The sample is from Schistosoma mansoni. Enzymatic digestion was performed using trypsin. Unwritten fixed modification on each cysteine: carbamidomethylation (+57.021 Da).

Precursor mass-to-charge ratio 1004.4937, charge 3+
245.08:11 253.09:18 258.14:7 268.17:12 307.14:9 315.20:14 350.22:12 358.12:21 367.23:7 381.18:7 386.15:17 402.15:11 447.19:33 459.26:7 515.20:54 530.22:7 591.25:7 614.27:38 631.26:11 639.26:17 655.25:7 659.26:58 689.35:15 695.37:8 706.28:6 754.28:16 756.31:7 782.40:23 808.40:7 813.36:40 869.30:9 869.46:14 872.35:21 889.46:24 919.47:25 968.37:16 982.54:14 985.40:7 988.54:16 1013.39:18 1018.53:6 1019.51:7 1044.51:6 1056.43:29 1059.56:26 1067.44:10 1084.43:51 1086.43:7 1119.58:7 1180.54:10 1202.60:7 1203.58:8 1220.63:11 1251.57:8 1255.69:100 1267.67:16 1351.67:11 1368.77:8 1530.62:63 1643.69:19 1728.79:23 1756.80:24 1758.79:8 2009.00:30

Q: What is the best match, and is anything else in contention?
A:
#1 RDEEEPPCAPSFDILPVAVTVTEGSPAK (99%)

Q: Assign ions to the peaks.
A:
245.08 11 DE internal
253.09 18 unassigned
258.14 7 unassigned
268.17 12 PVA internal
307.14 9 unassigned
315.20 14 y3
350.22 12 unassigned
358.12 21 unassigned
367.23 7 PVAV internal
381.18 7 unassigned
386.15 17 unassigned
402.15 11 unassigned
447.19 33 PSFD internal
459.26 7 y5
515.20 54 unassigned
530.22 7 b4
591.25 7 b10++
614.27 38 unassigned
631.26 11 a5
639.26 17 unassigned
655.25 7 unassigned
659.26 58 b5
689.35 15 y7
695.37 8 unassigned
706.28 6 unassigned
754.28 16 unassigned
756.31 7 b6
782.40 23 unassigned
808.40 7 unassigned
813.36 40 b14-H2O++
869.30 9 unassigned
869.46 14 unassigned
872.35 21 unassigned
889.46 24 y9
919.47 25 unassigned
968.37 16 unassigned
982.54 14 unassigned
985.40 7 a8
988.54 16 y10
1013.39 18 b8
1018.53 6 unassigned
1019.51 7 unassigned
1044.51 6 unassigned
1056.43 29 a9
1059.56 26 y11
1067.44 10 unassigned
1084.43 51 b9
1086.43 7 unassigned
1119.58 7 y22-H2O++
1180.54 10 unassigned
1202.60 7 unassigned
1203.58 8 b22-H2O++
1220.63 11 unassigned
1251.57 8 unassigned
1255.69 100 y13
1267.67 16 unassigned
1351.67 11 unassigned
1368.77 8 y14
1530.62 63 b13
1643.69 19 b14
1728.79 23 a15
1756.80 24 b15
1758.79 8 unassigned
2009.00 30 unassigned

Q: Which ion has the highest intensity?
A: The signal at m/z 1255.69 corresponds to y13, namely the last 13 residues (PVAVTVTEGSPAK), charge 1+.